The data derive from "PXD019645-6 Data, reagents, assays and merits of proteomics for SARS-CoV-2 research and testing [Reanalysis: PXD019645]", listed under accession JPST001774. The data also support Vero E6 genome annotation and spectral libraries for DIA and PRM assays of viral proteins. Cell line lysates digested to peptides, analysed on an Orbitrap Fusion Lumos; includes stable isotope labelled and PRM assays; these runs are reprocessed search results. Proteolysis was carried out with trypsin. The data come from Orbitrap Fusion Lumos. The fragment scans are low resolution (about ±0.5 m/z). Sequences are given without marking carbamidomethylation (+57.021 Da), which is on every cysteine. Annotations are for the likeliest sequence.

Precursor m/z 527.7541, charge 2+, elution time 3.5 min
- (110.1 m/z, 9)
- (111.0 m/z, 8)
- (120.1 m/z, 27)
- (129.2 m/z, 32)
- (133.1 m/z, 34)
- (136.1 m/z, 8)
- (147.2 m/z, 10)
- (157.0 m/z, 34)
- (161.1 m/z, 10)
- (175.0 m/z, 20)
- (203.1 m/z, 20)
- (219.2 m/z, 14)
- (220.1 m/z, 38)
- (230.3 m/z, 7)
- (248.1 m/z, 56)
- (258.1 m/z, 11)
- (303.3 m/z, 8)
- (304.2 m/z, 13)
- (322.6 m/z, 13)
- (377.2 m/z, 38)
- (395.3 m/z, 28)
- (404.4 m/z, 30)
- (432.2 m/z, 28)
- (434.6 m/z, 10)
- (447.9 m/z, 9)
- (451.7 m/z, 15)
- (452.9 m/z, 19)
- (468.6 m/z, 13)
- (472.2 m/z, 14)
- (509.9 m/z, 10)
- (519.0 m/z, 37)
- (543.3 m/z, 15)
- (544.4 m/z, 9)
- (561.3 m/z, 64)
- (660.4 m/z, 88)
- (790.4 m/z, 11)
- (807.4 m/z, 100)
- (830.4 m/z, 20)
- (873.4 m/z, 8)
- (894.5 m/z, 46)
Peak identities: 120.1 -> imm F, 133.1 -> a1, 175.0 -> y1, 220.1 -> a2, 248.1 -> b2, 304.2 -> y2, 377.2 -> b3-H2O, 395.3 -> y6-H2O++ or b3, 404.4 -> y6++, 432.2 -> y3, 447.9 -> y7++, 519.0 -> parent-H2O++, 543.3 -> y4-H2O, 561.3 -> y4, 660.4 -> y5, 790.4 -> y6-NH3, 807.4 -> y6, 894.5 -> y7
Matches: {"CSFVEKER": "firm, 99%"}
Molecular formula: C44H71N13O15S
Theoretical neutral mass: 1053.4913 Da
Explained intensity: 69%
Cleavages seen: 7 of 7
Observed mass: 1053.494 Da